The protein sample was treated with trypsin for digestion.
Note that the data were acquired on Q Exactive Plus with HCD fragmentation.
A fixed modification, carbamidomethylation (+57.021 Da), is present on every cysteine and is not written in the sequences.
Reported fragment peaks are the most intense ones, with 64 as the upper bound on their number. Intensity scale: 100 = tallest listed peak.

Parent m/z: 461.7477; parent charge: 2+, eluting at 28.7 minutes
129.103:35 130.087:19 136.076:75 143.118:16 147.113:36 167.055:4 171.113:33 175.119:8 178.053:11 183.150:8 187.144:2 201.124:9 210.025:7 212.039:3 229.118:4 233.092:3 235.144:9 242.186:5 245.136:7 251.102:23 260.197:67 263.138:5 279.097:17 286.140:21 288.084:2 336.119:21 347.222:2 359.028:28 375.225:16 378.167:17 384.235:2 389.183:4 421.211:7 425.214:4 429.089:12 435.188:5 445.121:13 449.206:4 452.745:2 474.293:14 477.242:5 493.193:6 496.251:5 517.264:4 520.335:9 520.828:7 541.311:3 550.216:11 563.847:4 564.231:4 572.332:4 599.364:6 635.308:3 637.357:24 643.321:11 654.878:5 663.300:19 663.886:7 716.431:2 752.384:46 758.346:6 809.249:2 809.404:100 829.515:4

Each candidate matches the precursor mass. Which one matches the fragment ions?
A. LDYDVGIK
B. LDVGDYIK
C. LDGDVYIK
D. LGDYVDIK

Select D (LGDYVDIK).

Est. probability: 99%
Assigned peaks: 809.404 y7 | 136.076 immonium Y | 260.197 y2 | 752.384 y6 | 147.113 y1 | 129.103 y1-H2O | 171.113 b2 | 637.357 y5 | 251.102 internal DY-CO | 286.140 b3 | 336.119 internal GDY | 663.300 b6 | 130.087 y1-NH3 | 279.097 internal DY | 378.167 internal DYV | 375.225 y3 | 143.118 a2 | 474.293 y4 | 201.124 internal DI-CO | 235.144 internal YV-CO | 421.211 a4 | 493.193 internal DYVD | 242.186 y2-H2O | 435.188 internal GDYV | 263.138 internal YV | 449.206 b4 | 229.118 internal DI | 635.308 a6 | 452.745 precursor-H2O++